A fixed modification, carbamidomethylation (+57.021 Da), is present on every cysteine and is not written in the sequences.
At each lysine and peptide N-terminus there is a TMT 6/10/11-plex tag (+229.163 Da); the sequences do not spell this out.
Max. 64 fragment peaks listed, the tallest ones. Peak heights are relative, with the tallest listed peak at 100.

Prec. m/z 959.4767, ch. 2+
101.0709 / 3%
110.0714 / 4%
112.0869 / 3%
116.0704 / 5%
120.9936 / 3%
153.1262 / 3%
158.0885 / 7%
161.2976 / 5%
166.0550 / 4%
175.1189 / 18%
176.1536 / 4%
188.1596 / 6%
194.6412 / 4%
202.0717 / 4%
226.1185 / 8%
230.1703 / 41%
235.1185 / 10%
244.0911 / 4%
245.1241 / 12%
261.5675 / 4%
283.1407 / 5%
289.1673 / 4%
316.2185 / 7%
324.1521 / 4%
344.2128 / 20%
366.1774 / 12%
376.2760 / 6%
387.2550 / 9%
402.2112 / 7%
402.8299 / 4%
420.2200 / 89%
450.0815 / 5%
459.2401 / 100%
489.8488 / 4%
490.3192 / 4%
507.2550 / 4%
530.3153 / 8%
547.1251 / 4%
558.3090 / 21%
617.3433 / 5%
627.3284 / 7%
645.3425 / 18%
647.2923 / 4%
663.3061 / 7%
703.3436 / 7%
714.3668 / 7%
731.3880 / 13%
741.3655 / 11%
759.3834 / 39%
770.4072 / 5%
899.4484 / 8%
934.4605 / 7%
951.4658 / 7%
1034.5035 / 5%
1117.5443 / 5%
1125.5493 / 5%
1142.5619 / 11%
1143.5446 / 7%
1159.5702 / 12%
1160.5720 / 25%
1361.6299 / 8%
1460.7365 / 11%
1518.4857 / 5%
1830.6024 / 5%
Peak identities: 175.12 y1, 420.22 y4, 663.31 y6, 934.46 y9, 1159.57 y11, 344.21 b1, 459.24 b2, 558.31 b3, 645.34 b4, 759.38 b5, 1142.56 b9, 245.12 y2-NH3, 402.21 y4-H2O, 627.33 b4-H2O, 741.37 b5-H2O, 316.22 a1, 530.32 a3, 617.34 a4, 731.39 a5, 226.12 int. PQ, 244.09 int. QD, 283.14 int. PQG, 101.07 Q immonium, 112.09 R-NH3 immonium, 230.17 whole tag
Plausible peptides:
1) NDVSNPQGTLQDGTSR - 0.99
PTMs: only the fixed ones; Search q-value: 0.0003; Measured neutral mass: 1916.939 Da; Residues the ladder does not order: P6-Q7, G8-T9, Q11-D12, G13-S15

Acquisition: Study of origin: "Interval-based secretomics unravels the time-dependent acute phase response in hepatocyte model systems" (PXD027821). Sample from Homo sapiens. Recorded for this sample: material: secretome (cell culture supernatant). Digestion: trypsin. The instrument in this experiment was Q Exactive.